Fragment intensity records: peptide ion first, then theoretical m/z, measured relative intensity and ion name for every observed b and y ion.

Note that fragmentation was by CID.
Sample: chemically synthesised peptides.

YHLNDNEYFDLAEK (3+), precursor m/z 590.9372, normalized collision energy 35
174.100,1 (y3++)
207.610,1 (b3++)
276.155,25 (y2)
288.155,1 (y5++)
301.130,21 (b2)
347.193,57 (y3)
379.167,53 (b6++)
414.214,14 (b3)
443.688,836 (b7++)
460.277,73 (y4)
507.743,32 (y8++)
528.257,27 (b4)
564.764,18 (y9++)
575.304,320 (y5)
598.754,35 (b9++)
622.278,8 (y10++)
643.283,37 (b5)
656.267,53 (b10++)
679.299,7 (y11++)
712.810,53 (b11++)
722.372,999 (y6)
735.841,7 (y12++)
748.328,68 (b12++)
757.326,72 (b6)
804.370,34 (y13++)
885.435,392 (y7)
886.369,524 (b7)
1014.478,34 (y8)
1049.432,52 (b8)
1128.521,1 (y9)
1196.501,1 (b9)
1243.548,1 (y10)
1311.528,2 (b10)
1424.612,1 (b11)

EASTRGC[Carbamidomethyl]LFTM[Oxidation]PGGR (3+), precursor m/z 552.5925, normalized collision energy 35
175.119,10 (y1)
193.611,68 (y4++)
201.087,25 (b2)
232.140,19 (y2)
267.129,40 (y5++)
273.138,4 (b5++)
288.119,9 (b3)
289.162,26 (y3)
317.652,218 (y6++)
386.215,999 (y4)
389.167,19 (b4)
391.187,220 (y7++)
438.206,87 (b8++)
447.729,88 (y8++)
511.740,125 (b9++)
527.744,94 (y9++)
533.250,337 (y5)
545.268,122 (b5)
562.264,17 (b10++)
602.289,30 (b6)
634.298,635 (y6)
634.305,635 (y11++)
635.781,229 (b11++)
684.829,68 (y12++)
712.818,25 (b13++)
728.345,344 (y13++)
741.329,21 (b14++)
762.320,41 (b7)
781.366,266 (y7)
875.404,26 (b8)
894.450,56 (y8)
1022.472,24 (b9)
1111.502,1 (y10)
1123.520,6 (b10)
1270.555,2 (b11)

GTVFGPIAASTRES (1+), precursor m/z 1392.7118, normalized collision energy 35
391.194,9 (y3)
492.241,56 (y4)
559.287,9 (b6)
579.273,32 (y5)
650.310,65 (y6)
672.372,26 (b7)
721.348,74 (y7)
743.409,14 (b8)
814.446,28 (b9)
834.432,16 (y8)
901.478,46 (b10)
931.484,130 (y9)
988.506,162 (y10)
1002.525,9 (b11)
1135.574,174 (y11)
1158.627,512 (b12)
1234.643,96 (y12)
1287.669,999 (b13)
1335.690,36 (y13)

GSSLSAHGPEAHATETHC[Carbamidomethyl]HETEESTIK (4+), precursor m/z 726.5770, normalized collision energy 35
224.642,5 (y4++)
232.093,10 (b3)
260.197,16 (y2)
289.163,1 (y5++)
320.656,4 (b7++)
345.177,7 (b4)
361.245,7 (y3)
404.208,7 (y7++)
432.209,25 (b5)
435.206,1 (b14+++)
448.277,128 (y4)
457.538,1 (y11+++)
462.215,4 (b10++)
478.220,14 (b15+++)
503.246,21 (b6)
534.235,18 (y13+++)
537.259,184 (y9++)
557.589,64 (b17+++)
566.263,245 (b12++)
567.918,13 (y14+++)
577.319,80 (y5)
601.781,309 (b13++)
610.932,47 (b18+++)
617.274,280 (y10++)
640.305,336 (b7)
652.305,55 (b14++)
656.619,134 (b19+++)
660.962,744 (y17+++)
685.804,30 (y11++)
697.326,84 (b8)
699.633,159 (b20+++)
703.976,132 (y18+++)
706.362,68 (y6)
716.826,64 (b15++)
733.315,20 (b21+++)
736.327,156 (y19+++)
736.328,156 (y12++)
755.334,758 (y20+++)
767.350,45 (b16++)
794.379,9 (b9)
800.849,40 (y13++)
801.021,999 (y21+++)
807.409,291 (y7)
819.344,342 (b23+++)
824.700,410 (y22+++)
835.880,102 (b17++)
848.354,285 (b24+++)
851.373,539 (y14++)
882.037,30 (b25+++)
886.891,839 (y15++)
891.405,421 (y24+++)
915.895,50 (b18++)
919.732,33 (b26+++)
923.422,354 (b10)
936.452,201 (y8)
949.426,5 (y26+++)
955.421,134 (y16++)
990.939,62 (y17++)
994.459,188 (b11)
1048.946,23 (b20++)
1055.461,18 (y18++)
1073.511,120 (y9)
1099.469,12 (b21++)
1131.518,13 (b12)
1163.991,5 (b22++)
1201.027,20 (y21++)
1202.555,7 (b13)
1228.512,8 (b23++)
1233.542,45 (y10)
1236.546,4 (y22++)
1272.028,5 (b24++)
1322.552,3 (b25++)
1370.600,8 (y11)
1471.648,2 (y12)
1533.693,3 (b16)
1701.738,2 (y14)

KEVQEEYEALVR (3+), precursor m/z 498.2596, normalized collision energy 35
175.119,116 (y1)
194.139,12 (y3++)
229.658,47 (y4++)
243.140,8 (b4++)
258.145,17 (b2)
274.187,477 (y2)
294.179,86 (y5++)
307.661,48 (b5++)
357.213,103 (b3)
372.182,231 (b6++)
375.711,371 (y6++)
387.271,613 (y3)
453.714,491 (b7++)
458.309,999 (y4)
485.272,158 (b4)
518.235,715 (b8++)
553.754,425 (b9++)
568.783,42 (y9++)
587.351,628 (y5)
610.296,460 (b10++)
614.314,118 (b5)
618.317,10 (y10++)
659.830,76 (b11++)
682.838,3 (y11++)
743.357,406 (b6)
750.414,294 (y6)
879.457,11 (y7)
906.420,118 (b7)
1008.500,3 (y8)
1035.463,35 (b8)
1106.500,25 (b9)
1219.584,6 (b10)

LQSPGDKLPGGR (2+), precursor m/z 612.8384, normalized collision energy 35
175.119,3 (y1)
232.140,3 (y2)
242.150,121 (b2)
289.162,12 (y3)
314.200,6 (y6++)
329.182,114 (b3)
363.693,1 (b7++)
371.714,10 (y7++)
386.215,460 (y4)
400.225,37 (y8++)
420.235,3 (b8++)
426.235,6 (b4)
448.751,507 (y9++)
483.256,140 (b5)
492.267,999 (y10++)
497.272,6 (b10++)
499.299,156 (y5)
556.296,75 (y11++)
598.283,104 (b6)
627.394,266 (y6)
726.378,28 (b7)
742.421,49 (y7)
799.442,61 (y8)
839.462,172 (b8)
896.495,562 (y9)
936.515,8 (b9)
983.527,403 (y10)
993.536,3 (b10)
1050.558,9 (b11)
1111.585,1 (y11)

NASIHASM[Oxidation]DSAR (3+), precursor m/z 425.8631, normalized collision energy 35
167.098,1 (y3++)
175.119,4 (y1)
186.087,93 (b2)
224.611,2 (y4++)
246.156,10 (y2)
262.135,2 (b5++)
273.119,7 (b3)
298.129,10 (y5++)
333.188,19 (y3)
341.645,15 (y6++)
377.163,18 (y7++)
386.203,4 (b4)
414.687,580 (b8++)
445.693,58 (y8++)
448.215,36 (y4)
472.201,6 (b9++)
502.235,81 (y9++)
515.717,11 (b10++)
523.262,13 (b5)
545.751,999 (y10++)
581.269,116 (y11++)
594.299,10 (b6)
595.250,13 (y5)
681.331,2 (b7)
682.282,6 (y6)
753.320,7 (y7)
890.378,1 (y8)
1003.463,1 (y9)

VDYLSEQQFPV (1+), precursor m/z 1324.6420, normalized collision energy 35
378.166,1 (b3)
490.266,4 (y4)
491.250,3 (b4)
578.282,3 (b5)
618.325,13 (y5)
707.325,10 (b6)
747.367,10 (y6)
834.399,16 (y7)
835.383,36 (b7)
947.483,12 (y8)
963.442,119 (b8)
1110.510,999 (b9)
1110.547,999 (y9)
1207.563,13 (b10)
1225.573,1 (y10)

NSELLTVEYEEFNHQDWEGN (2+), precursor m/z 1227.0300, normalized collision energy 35
444.209,75 (b4)
505.204,102 (y4)
557.293,105 (b5)
620.231,25 (y5)
638.255,5 (y10++)
658.341,87 (b6)
702.776,5 (y11++)
748.290,63 (y6)
757.409,91 (b7)
848.829,16 (y13++)
885.349,227 (y7)
886.452,210 (b8)
898.363,8 (y14++)
917.418,32 (b15++)
948.887,24 (y15++)
974.932,136 (b16++)
999.391,284 (y8)
1005.429,31 (y16++)
1049.515,148 (b9)
1061.971,40 (y17++)
1126.493,40 (y18++)
1146.460,412 (y9)
1161.003,447 (b19++)
1170.009,11 (y19++)
1178.558,187 (b10)
1275.503,511 (y10)
1307.600,226 (b11)
1404.545,364 (y11)
1454.669,126 (b12)
1567.608,542 (y12)
1568.712,457 (b13)
1696.651,999 (y13)
1705.770,130 (b14)
1795.719,261 (y14)
1833.829,139 (b15)
1896.767,419 (y15)
1948.856,420 (b16)

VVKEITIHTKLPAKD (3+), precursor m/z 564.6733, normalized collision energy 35
199.144,76 (b2)
262.140,31 (y2)
272.160,11 (y5++)
285.186,12 (b5++)
327.239,16 (b3)
333.177,21 (y3)
336.208,8 (y6++)
386.732,30 (y7++)
392.252,11 (b7++)
430.230,89 (y4)
455.261,131 (y8++)
456.282,78 (b4)
460.782,75 (b8++)
511.306,138 (b9++)
511.803,138 (y9++)
543.314,299 (y5)
569.366,16 (b5)
575.353,33 (b10++)
618.869,169 (y11++)
631.895,94 (b11++)
670.413,50 (b6)
671.409,82 (y6)
683.390,508 (y12++)
715.940,77 (b13++)
747.438,999 (y13++)
772.456,135 (y7)
779.988,40 (b14++)
783.497,76 (b7)
796.972,57 (y14++)
909.515,32 (y8)
920.556,37 (b8)
1021.604,1 (b9)
1022.599,2 (y9)
1123.647,1 (y10)
1236.731,3 (y11)

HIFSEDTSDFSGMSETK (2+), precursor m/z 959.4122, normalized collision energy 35
377.203,8 (y3)
398.219,43 (b3)
459.204,6 (b8++)
464.235,69 (y4)
485.251,34 (b4)
501.216,2 (y9++)
590.251,9 (b10++)
595.256,17 (y11++)
595.276,17 (y5)
614.293,92 (b5)
652.297,84 (y6)
652.769,84 (y12++)
662.278,2 (b12++)
717.290,10 (y13++)
727.798,5 (b13++)
729.320,213 (b6)
739.329,172 (y7)
760.807,3 (y14++)
771.314,12 (b14++)
830.368,74 (b7)
834.341,8 (y15++)
835.836,2 (b15++)
886.359,367 (b16++)
886.398,367 (y8)
890.883,35 (y16++)
917.400,59 (b8)
1001.424,119 (y9)
1032.427,285 (b9)
1088.456,192 (y10)
1179.495,95 (b10)
1189.504,285 (y11)
1266.527,77 (b11)
1304.531,275 (y12)
1323.549,23 (b12)
1433.574,89 (y13)
1454.589,102 (b13)
1520.606,316 (y14)
1541.621,27 (b14)
1667.674,999 (y15)
1670.664,113 (b15)
1771.712,46 (b16)
1780.758,76 (y16)

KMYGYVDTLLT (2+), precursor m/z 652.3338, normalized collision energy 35
233.150,53 (y2)
260.143,6 (b2)
322.149,2 (b5++)
346.234,8 (y3)
423.206,15 (b3)
429.197,12 (b7++)
447.281,8 (y4)
479.721,17 (b8++)
480.228,20 (b4)
536.263,107 (b9++)
562.308,39 (y5)
592.805,631 (b10++)
643.291,999 (b5)
661.377,20 (y6)
742.359,88 (b6)
824.440,6 (y7)
857.386,23 (b7)
881.461,11 (y8)
958.434,25 (b8)
1044.525,21 (y9)
1071.518,230 (b9)
1184.602,95 (b10)